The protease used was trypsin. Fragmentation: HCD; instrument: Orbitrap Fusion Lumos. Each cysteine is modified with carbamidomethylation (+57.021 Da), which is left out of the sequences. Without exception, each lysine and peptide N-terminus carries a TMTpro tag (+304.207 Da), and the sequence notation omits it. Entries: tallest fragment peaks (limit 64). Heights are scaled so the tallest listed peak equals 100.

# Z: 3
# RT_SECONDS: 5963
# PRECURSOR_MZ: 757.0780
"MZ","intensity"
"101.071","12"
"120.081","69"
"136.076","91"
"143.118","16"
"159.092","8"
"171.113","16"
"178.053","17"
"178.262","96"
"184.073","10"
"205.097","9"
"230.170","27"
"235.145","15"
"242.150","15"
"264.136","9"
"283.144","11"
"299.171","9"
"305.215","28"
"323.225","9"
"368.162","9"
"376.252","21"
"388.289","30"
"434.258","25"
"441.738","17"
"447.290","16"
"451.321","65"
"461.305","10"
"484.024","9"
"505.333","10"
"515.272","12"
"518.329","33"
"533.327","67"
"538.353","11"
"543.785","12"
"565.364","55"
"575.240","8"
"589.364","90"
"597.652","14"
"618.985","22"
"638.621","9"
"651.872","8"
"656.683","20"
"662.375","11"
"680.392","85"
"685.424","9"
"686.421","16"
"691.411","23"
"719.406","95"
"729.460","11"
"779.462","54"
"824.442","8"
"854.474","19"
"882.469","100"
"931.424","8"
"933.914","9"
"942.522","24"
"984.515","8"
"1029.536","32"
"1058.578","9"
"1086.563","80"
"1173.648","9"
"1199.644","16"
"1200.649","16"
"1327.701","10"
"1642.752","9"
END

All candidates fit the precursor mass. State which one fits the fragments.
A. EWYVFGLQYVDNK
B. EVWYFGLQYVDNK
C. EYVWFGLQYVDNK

The answer is B. Count the b and y ions that match: 11 for A, 13 for B and 11 for C.

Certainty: near certain, 99%
What each peak is:
101.071: imm Q
120.081: imm F
136.076: imm Y
143.118: int. GL-CO
159.092: imm W
171.113: int. GL
205.097: int. FG
242.150: int. LQ
299.171: int. GLQ
305.215: intact tag
368.162: int. YFG
434.258: b1
451.321: y1
505.333: a2
533.327: b2
565.364: y2
662.375: y3-H2O
680.392: y3
691.411: a3
719.406: b3
779.462: y4
854.474: a4
882.469: b4
942.522: y5
1029.536: b5
1086.563: b6
1199.644: b7
1200.649: b7+i
1327.701: b8